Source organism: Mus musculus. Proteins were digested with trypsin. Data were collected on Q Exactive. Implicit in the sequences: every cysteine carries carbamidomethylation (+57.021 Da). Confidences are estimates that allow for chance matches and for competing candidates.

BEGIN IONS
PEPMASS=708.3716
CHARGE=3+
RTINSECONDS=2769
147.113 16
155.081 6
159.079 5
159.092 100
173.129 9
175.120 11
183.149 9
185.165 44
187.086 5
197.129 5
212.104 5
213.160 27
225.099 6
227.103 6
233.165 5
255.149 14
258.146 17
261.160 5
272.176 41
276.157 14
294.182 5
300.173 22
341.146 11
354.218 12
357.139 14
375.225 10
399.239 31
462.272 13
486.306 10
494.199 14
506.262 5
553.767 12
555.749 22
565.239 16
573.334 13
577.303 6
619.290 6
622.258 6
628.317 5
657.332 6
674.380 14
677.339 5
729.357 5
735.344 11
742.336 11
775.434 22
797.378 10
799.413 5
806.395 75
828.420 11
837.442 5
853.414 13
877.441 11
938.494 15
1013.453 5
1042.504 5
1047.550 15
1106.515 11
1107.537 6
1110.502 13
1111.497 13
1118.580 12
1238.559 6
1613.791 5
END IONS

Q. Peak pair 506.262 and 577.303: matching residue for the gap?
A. Gap: 71.041 | Match: alanine (A) | Residue mass: 71.037

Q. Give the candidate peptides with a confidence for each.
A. VLWIPGSDHAGIATQAMVEK
Certainty: high, 99%

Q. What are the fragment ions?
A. 159.092 (imm(W)), 806.395 (y7), 185.165 (a2), 272.176 (LW-28 internal), 399.239 (b3), 213.160 (b2), 300.173 (LW internal), 258.146 (y2-18), 565.239 (PGSDHA internal), 147.113 (y1), 1047.550 (y10), 357.139 (PGSD internal), 276.157 (y2), 494.199 (PGSDH internal), 1118.580 (y11), 877.441 (y8), 797.378 (y16-18^2+), 375.225 (y3), 577.303 (y5), 155.081 (PG internal), 506.262 (y4), 677.339 (y13-17^2+), 628.317 (y12^2+), 729.357 (y14^2+)

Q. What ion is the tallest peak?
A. The identity of the m/z 159.092 peak is imm(W): the immonium ion of tryptophan.

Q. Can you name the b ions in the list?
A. b2 and b3.